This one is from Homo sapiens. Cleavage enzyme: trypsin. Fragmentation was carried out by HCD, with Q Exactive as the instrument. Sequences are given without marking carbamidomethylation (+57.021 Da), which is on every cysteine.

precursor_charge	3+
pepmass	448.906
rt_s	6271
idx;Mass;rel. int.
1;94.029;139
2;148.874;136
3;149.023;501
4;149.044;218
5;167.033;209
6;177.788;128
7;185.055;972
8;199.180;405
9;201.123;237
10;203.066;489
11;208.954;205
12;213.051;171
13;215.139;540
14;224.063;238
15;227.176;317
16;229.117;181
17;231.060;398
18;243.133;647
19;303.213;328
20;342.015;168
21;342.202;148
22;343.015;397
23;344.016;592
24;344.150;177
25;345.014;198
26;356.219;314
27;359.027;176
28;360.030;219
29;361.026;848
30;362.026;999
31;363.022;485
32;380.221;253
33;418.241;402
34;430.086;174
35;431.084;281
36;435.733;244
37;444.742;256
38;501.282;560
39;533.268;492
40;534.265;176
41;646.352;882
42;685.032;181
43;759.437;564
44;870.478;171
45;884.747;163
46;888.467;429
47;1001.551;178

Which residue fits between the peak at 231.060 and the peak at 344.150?
The spacing of 113.090 matches leucine or isoleucine (L/I), whose residue mass is 113.084.

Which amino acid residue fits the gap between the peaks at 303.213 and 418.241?
Delta = 115.028; match: aspartate (D) (residue mass 115.027).

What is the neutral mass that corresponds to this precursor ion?
In daltons, 1343.696, from (m/z − 1.00728) × 3.

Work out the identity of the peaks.
303.213 [y2 +RK], 418.241 [y3 +D], 533.268 [y4 +D], 646.352 [y5 +L], 759.437 [y6 +I], 380.221 [y6++], 888.467 [y7 +E], 444.742 [y7++], 1001.551 [y8 +L], 501.282 [y8++], 231.060 [b2 +DD], 344.150 [b3 +I], 870.478 [y7-H2O], 435.733 [y7-H2O++], 213.051 [b2-H2O], 203.066 [a2], 342.202 [int DIL], 356.219 [int ILE]

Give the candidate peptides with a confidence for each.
{"DDILEILDDRK": 0.99}

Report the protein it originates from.
Epidermal growth factor receptor kinase substrate 8 (EPS8, Q12929), residues 555 to 565.

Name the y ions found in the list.
y2, y3, y4, y5, y6, y7 and y8.

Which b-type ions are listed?
b2 and b3.

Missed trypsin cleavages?
Number missed: 1, directly after R10.